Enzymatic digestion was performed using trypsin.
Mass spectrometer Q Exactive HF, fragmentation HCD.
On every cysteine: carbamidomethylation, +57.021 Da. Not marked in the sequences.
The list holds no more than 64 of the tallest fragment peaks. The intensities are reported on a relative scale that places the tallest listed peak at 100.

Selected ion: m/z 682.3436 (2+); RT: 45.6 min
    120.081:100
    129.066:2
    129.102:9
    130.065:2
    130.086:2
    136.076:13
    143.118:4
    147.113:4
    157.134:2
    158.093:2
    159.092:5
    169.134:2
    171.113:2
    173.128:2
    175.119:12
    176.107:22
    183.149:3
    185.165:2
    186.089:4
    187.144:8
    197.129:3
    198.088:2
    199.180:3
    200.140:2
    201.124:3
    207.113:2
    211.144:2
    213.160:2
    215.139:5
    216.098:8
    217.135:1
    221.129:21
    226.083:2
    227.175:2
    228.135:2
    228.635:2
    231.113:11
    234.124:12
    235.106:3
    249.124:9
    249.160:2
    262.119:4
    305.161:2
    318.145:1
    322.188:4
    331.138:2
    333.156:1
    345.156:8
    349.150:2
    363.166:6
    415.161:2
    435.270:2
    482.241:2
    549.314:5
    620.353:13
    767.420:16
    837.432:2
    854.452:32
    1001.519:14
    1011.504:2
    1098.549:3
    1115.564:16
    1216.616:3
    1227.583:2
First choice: FTNFSFANLFR 99%
Explained intensity: 73%; Cleavages seen: 10 of 10
Peak labels:
175.119,y1
322.188,y2
435.270,y3
549.314,y4
620.353,y5
767.420,y6
854.452,y7
1001.519,y8
1115.564,y9
1216.616,y10
249.124,b2
363.166,b3
158.093,y1-17
305.161,y2-17
837.432,y7-17
231.113,b2-18
345.156,b3-18
221.129,a2
186.089,AN internal
198.088,TN-18 internal
200.140,NL-28 internal
207.113,FS-28 internal
216.098,TN internal
228.135,NL internal
234.124,NF-28 internal
235.106,FS internal
262.119,NF internal
331.138,NFS-18 internal
333.156,FAN internal
349.150,NFS internal
120.081,imm(F)